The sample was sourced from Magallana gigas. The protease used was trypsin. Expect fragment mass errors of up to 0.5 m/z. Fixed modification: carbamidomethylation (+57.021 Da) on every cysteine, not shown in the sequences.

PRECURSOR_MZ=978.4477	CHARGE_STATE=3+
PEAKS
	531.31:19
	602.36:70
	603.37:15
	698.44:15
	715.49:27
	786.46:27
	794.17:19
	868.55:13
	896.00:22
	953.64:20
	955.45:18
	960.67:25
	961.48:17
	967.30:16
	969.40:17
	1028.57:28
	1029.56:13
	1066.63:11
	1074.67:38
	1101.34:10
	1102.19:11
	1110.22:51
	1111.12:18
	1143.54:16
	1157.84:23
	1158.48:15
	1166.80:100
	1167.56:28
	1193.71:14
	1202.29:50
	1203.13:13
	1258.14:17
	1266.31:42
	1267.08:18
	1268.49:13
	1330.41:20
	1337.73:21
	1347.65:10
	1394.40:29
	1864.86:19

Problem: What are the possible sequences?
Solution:
  DPWGVRDEPEEFEGFDNQAIAQQQK - secure, 99%

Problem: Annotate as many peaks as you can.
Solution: 531.31 (y4); 602.36 (y5); 603.37 (y5 iso1); 698.44 (y6-NH3); 715.49 (y6); 786.46 (y7); 896.00 (b15(2+)); 953.64 (b16(2+)); 955.45 (b8); 1028.57 (y9); 1029.56 (y9 iso1); 1074.67 (b18(2+)); 1110.22 (b19(2+)); 1143.54 (y10); 1166.80 (b20(2+)); 1202.29 (b21(2+)); 1266.31 (b22(2+)); 1268.49 (y22(2+)); 1330.41 (b23(2+)); 1347.65 (y12); 1394.40 (b24(2+)); 1864.86 (y16-NH3)

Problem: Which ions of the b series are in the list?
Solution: b8, b15, b16, b18, b19, b20, b21, b22, b23 and b24.

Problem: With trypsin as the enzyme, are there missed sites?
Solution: 1, after R6.

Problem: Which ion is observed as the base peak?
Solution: You are looking at b20(2+) at m/z 1166.80, which corresponds to the first 20 residues (DPWGVRDEPEEFEGFDNQAI), charge 2+.

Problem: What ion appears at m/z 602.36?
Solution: The peak at m/z 602.36 is y5: the last 5 residues (AQQQK), charge 1+.